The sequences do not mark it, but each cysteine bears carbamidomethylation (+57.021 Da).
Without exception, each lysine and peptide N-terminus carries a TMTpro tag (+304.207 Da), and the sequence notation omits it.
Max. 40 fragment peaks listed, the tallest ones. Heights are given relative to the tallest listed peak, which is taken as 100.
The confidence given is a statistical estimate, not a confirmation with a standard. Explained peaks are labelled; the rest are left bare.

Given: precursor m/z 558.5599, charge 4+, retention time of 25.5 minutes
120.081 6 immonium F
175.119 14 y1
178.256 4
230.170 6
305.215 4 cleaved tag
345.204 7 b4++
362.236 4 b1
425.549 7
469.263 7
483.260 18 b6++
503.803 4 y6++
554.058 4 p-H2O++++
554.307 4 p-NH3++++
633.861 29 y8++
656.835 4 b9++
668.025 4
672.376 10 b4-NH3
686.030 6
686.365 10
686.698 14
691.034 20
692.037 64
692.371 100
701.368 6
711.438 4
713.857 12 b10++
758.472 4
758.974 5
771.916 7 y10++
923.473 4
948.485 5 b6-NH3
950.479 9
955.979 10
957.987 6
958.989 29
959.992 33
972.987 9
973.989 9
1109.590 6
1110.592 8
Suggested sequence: GGNRFEPYSNPTKR [high]
Formula: C86[13C]14H157N25[15N]4O28
Error: +0.0 ppm
Explained intensity: 25%
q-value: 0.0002
Source protein: Heterogeneous nuclear ribonucleoprotein M (Hnrnpm, Q9D0E1)
Location: 56-69
Organism: Mus musculus

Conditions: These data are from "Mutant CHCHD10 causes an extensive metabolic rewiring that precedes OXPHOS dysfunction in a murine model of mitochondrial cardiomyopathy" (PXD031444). Derived from Mus musculus. Recorded for this sample: material: heart. Digest: trypsin. Mass spectrometer: Orbitrap Fusion Lumos. Fragmentation method: HCD.